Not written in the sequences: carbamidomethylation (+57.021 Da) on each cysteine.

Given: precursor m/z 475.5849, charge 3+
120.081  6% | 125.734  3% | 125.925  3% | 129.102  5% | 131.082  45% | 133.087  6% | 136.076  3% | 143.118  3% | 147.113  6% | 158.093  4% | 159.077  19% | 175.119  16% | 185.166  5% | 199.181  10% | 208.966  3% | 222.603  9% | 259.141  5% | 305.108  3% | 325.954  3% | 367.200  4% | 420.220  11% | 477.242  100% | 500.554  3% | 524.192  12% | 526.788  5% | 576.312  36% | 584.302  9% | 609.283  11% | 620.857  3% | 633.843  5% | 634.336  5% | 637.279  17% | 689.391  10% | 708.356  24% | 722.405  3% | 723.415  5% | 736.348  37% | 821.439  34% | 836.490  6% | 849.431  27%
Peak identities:
a2 131.082
y1-NH3 158.093
b2 159.077
y1 175.119
y2-NH3 259.141
y4 420.220
y5 477.242
b5 524.192
y10++ 526.788
y6 576.312
y11++ 584.302
a6 609.283
y12++ 633.843
b6 637.279
y7 689.391
a7 708.356
b7 736.348
a8 821.439
b8 849.431
Assignment: SAVDEIVLVGGSTR + a sodium ion in place of a proton (+21.982 Da) (site open) (prob. 90%)
From protein: non-chaperonin molecular chaperone ATPase (SMACR_04972, A0A8S8ZGD3) | Protein positions: 418-431 | Protein's organism: Sordaria macrospora | Precursor neutral mass: 1423.733 Da

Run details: The sample material stems from Sordaria macrospora. Sample conditions: genotype: wild type; medium: SWG medium. For digestion, trypsin was used. For these measurements the instrument was Q Exactive HF and fragmentation was done by HCD.